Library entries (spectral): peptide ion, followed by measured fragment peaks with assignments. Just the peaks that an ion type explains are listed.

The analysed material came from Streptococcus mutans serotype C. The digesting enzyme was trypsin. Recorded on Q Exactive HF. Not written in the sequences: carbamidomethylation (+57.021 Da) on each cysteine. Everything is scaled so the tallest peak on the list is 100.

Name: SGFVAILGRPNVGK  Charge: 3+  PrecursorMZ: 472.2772
117.066 6 a2
120.081 100 imm(F)
129.102 20 y1-H2O
130.086 9 y1-NH3
143.118 8 int(VA-CO)
145.061 5 b2
147.113 7 y1
157.133 22 int(AI-CO)
171.113 7 int(VA)
185.129 14 int(AI)
204.133 9 y2
219.149 17 int(FV-CO)
247.145 10 int(FV)
284.196 3 int(VAI)
292.130 12 b3
303.203 2 y3
304.164 1 int(GFV)
318.181 5 int(FVA)
364.212 2 y7 2+
420.757 5 y8 2+
477.300 5 y9 2+
512.820 10 y10 2+
514.297 12 y5
562.351 2 y11 2+
710.394 2 y7-NH3
727.419 18 y7
823.483 2 y8-NH3
840.505 30 y8
953.590 5 y9
1024.622 7 y10
Confidence: 99%

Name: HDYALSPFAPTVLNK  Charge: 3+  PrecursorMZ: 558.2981
120.081 69 imm(F)
129.102 97 y1-H2O
130.086 11 y1-NH3
136.076 88 imm(Y)
147.113 35 y1
173.129 30 int(LS-CO)
183.113 7 int(LS-H2O)
199.107 11 int(PT)
201.122 19 int(LS)
207.112 11 int(YA-CO)
217.134 40 int(PF-CO)
228.135 8 int(LN)
235.108 11 int(YA)
244.129 7 y2-NH3
245.128 34 int(PF)
253.093 33 b2
261.155 21 y2
280.166 27 int(LSP-H2O)
298.175 23 int(LSP)
316.166 22 int(PFA)
335.153 23 b6-H2O 2+
336.207 25 y6 2+
374.238 25 y3
398.147 7 b3-H2O
416.155 11 b3
473.310 12 y4
487.192 45 b4
574.353 21 y5
600.275 28 b5
641.305 7 b12-H2O 2+
669.298 100 b6-H2O
671.410 90 y6
687.307 58 b6
742.447 37 y7
889.518 9 y8
931.431 10 b8
Confidence: 90%

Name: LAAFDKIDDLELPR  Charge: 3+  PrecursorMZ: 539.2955
120.081 57 imm(F)
143.082 5 int(AA)
157.134 73 a2
175.119 20 y1
185.128 53 b2
191.118 19 int(AF-CO)
201.123 18 int(ID-CO)
219.113 5 int(AF)
229.119 4 int(ID)
244.129 32 int(DK)
255.146 13 y2-NH3
256.168 5 b3
263.103 6 int(FD)
272.172 28 y2
357.215 4 int(DKI)
385.254 32 y3
391.200 5 int(FDK)
514.299 27 y4
549.814 6 y9 2+
607.321 12 y10 2+
627.373 56 y5
680.858 12 y11 2+
716.373 17 y12 2+
742.407 34 y6
751.903 15 y13 2+
857.436 100 y7
970.519 85 y8
989.496 5 b9
1098.606 16 y9
1213.631 24 y10
Confidence: 99%